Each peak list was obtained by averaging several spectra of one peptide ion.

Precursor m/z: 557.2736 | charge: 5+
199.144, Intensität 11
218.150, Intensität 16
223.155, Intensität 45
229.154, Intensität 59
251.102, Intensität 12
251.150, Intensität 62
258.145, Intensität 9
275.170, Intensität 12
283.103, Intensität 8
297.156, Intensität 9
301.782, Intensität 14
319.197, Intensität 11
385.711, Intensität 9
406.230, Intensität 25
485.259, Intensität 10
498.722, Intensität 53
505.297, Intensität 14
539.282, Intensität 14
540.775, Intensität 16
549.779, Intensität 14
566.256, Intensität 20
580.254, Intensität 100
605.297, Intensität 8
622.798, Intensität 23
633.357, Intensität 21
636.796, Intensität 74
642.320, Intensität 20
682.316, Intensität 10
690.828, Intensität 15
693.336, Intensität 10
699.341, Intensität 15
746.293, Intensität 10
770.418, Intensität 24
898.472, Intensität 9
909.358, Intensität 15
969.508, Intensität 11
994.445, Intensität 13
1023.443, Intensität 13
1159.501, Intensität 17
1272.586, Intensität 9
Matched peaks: b9²⁺ at 580.254; b10²⁺ at 636.796; b2 at 251.150; b8²⁺ at 498.722; a2 at 223.155; y4 at 406.230; y7 at 770.418; y6 at 633.357; y12²⁺ at 642.320; b9 at 1159.501; y10-H2O²⁺ at 540.775; y2 at 218.150; y13-NH3²⁺ at 690.828; y13²⁺ at 699.341; y5 at 505.297; y10²⁺ at 549.779; y9 at 969.508; y3 at 319.197; y9²⁺ at 485.259; b11²⁺ at 693.336; y7²⁺ at 385.711; b10 at 1272.586; y8 at 898.472
Assignment: HLTDEERDYIINGQEAQHQVSTAK
Certainty: very high
Formula: C117H184N36O43
Calculated monoisotopic mass: 2781.3318 Da

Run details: The sample was sourced from Escherichia coli. Fragmentation was carried out by HCD.